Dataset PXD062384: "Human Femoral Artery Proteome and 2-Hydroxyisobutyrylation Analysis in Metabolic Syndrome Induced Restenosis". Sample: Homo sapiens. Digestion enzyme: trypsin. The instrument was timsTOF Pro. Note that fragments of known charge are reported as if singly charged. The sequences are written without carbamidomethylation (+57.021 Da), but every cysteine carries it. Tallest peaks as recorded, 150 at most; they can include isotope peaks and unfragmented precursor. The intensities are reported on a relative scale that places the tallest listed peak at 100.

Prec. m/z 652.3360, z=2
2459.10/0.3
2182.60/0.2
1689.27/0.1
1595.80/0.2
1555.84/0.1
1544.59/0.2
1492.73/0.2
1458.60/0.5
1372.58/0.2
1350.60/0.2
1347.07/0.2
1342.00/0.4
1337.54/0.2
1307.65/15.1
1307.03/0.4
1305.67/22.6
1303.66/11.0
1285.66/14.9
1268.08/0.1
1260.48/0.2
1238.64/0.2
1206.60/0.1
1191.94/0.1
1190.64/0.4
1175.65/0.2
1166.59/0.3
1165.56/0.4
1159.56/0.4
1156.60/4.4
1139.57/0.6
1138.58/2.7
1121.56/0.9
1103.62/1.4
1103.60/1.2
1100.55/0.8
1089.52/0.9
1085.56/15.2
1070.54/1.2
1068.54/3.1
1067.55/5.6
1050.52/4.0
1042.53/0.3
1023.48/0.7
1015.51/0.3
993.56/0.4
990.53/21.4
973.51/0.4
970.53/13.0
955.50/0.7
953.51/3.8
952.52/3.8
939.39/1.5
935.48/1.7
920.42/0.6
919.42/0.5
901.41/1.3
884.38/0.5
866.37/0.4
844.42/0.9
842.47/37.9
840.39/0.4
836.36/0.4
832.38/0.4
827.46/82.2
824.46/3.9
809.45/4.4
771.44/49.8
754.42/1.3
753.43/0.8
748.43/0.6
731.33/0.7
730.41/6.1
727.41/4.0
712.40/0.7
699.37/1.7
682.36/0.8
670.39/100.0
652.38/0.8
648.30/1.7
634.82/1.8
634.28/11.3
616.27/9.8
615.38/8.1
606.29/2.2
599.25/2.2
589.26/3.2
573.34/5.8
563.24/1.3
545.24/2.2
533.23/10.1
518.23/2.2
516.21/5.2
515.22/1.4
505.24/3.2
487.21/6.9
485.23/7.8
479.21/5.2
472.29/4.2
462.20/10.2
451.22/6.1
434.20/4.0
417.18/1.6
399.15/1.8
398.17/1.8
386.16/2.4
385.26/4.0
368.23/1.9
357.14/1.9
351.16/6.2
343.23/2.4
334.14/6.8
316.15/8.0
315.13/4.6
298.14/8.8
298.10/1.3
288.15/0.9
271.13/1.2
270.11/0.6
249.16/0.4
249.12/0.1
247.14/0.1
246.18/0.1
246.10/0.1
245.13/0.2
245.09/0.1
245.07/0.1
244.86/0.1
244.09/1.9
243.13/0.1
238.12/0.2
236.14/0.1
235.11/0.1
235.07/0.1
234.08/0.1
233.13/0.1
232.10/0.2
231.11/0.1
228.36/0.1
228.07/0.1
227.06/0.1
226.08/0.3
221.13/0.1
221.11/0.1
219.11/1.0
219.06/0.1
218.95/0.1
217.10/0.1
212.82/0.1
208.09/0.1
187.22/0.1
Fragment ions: 385.26: y3 +PIR; 472.29: y4 +S; 573.34: y5 +T; 670.39: y6 +P; 771.44: y7 +T; 842.47: y8 +A; 970.53: y9 +Q; 1085.56: y10 +D; 1156.60: y11 +A; 219.11: b2 +FA; 334.14: b3 +D; 462.20: b4 +Q; 533.23: b5 +A; 634.28: b6 +T; 731.33: b7 +P; 832.38: b8 +T; 919.42: b9 +S; 368.23: y3-NH3; 753.43: y7-H2O; 824.46: y8-H2O; 952.52: y9-H2O; 953.51: y9-NH3; 1067.55: y10-H2O; 1138.58: y11-H2O; 1139.57: y11-NH3; 515.22: b5-H2O; 516.21: b5-NH3; 616.27: b6-H2O; 901.41: b9-H2O; 434.20: a4; 505.24: a5; 606.29: a6; 1303.66: precursor; 244.09: int DQ; 315.13: int ADQ
Candidates, best first:
1) FADQATPTSPIR | confident
PTMs: none
Molecular formula: C57H90N16O19
Calculated mass: 1302.6568 Da
Matched intensity: 54%
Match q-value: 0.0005
Taxon: Homo sapiens
Cleavage: one end was not made by the enzyme
Order not shown by the fragments: P10-R12